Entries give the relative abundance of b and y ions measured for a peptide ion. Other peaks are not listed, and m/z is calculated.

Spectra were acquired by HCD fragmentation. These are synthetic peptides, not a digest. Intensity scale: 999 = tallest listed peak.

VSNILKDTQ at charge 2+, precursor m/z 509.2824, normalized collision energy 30
147.076	190	y1
187.108	320	b2
248.124	50	y2
301.151	300	b3
302.669	20	y5++
363.151	30	y3
414.235	130	b4
416.232	30	y7++
459.748	30	y8++
491.246	400	y4
527.319	60	b5
604.330	999	y5
717.414	270	y6
770.441	60	b7
831.457	420	y7
871.488	80	b8
918.489	400	y8

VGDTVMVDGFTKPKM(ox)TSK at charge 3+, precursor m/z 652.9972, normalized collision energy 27
147.113	70	y1
157.097	110	b2
272.124	170	b3
373.172	170	b4
418.239	20	y7++
472.240	110	b5
542.297	20	y9++
570.808	100	y10++
603.281	40	b6
628.321	170	y11++
677.855	250	y12++
702.349	30	b7
707.376	90	y6
743.376	999	y13++
792.910	390	y14++
843.434	190	y15++
900.947	320	y16++
929.458	649	y17++
936.518	30	y8
1140.608	40	y10
1255.635	30	y11

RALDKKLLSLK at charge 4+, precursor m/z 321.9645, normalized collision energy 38
147.113	889	y1
228.146	999	b2
260.197	300	y2
341.230	300	b3
347.229	270	y3
356.727	50	b6++
413.269	40	b7++
456.257	859	b4
460.313	60	y4
573.397	50	y5
584.352	240	b5
701.492	30	y6
712.446	50	b6

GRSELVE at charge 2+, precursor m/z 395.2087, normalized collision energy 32
148.060	619	y1
214.130	30	b2
247.129	70	y2
301.162	10	b3
430.204	759	b4
543.289	999	b5
642.357	220	b6